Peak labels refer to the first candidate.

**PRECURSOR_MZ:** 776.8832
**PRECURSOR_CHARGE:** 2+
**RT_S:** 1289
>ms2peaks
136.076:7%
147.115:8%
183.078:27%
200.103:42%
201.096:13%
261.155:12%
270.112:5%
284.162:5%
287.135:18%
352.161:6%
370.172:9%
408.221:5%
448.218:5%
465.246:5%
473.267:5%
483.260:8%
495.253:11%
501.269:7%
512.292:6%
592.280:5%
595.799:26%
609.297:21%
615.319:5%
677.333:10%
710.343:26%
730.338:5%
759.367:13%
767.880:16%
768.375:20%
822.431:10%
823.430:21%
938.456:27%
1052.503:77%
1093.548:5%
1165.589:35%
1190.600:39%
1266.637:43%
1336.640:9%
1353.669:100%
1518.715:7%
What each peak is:
* 147.12 = y1
* 183.08 = b2-NH3
* 200.10 = b2
* 261.16 = y2
* 270.11 = b3-NH3
* 287.14 = b3
* 370.17 = b4-H2O
* 408.22 = y3
* 483.26 = b5-H2O
* 495.25 = y4
* 501.27 = b5
* 592.28 = y5-NH3
* 609.30 = y5
* 615.32 = b6
* 677.33 = y12^2
* 710.34 = y6
* 730.34 = b7
* 767.88 = precursor-H2O^2
* 768.38 = precursor-NH3^2
* 823.43 = y7
* 938.46 = y8
* 1052.50 = y9
* 1165.59 = y10
* 1266.64 = y11
* 1336.64 = y12-NH3
* 1353.67 = y12
Putative IDs:
1. AQSTLNDLTNSFNK - 99%
Mods: none | Formula: C65H105N19O25 | Calculated monoisotopic mass: 1551.7529 Da | Intensity explained: 79% | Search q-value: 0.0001 | Neutral mass: 1551.752 Da | Order not shown by the fragments: A1-Q2

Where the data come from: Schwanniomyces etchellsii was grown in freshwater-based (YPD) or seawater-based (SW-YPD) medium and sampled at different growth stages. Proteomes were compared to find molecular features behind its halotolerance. Sample details: organism: Schwanniomyces etchellsii; strain: CECT 11406; material: yeast cells. Protease for the digest: trypsin. Instrument: TripleTOF 6600+.